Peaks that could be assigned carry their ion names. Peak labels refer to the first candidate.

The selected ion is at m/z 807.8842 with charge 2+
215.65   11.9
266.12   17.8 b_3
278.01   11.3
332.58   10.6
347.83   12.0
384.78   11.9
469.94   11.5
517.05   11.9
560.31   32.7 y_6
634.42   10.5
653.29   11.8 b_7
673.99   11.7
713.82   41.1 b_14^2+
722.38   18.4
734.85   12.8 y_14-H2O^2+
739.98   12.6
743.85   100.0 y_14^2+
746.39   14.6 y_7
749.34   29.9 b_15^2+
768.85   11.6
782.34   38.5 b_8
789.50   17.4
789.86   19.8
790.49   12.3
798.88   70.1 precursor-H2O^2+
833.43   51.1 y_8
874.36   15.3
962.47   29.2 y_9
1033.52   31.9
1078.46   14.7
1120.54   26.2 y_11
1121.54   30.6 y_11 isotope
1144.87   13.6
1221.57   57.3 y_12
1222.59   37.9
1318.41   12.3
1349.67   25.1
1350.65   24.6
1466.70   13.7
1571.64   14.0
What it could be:
- AGHQTSAESWGTGRAV	0.99
Modified residues: none
Precursor error: -0.5 ppm
Cleavages seen: 10 of 15
Species: Homo sapiens
Order taken from the database: A1-G2, S6-A7, G11-R14

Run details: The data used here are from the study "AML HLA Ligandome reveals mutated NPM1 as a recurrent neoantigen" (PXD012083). The sample is from Homo sapiens. Protease treatment was omitted before the peptides were measured. MS2 fragmentation method: CID.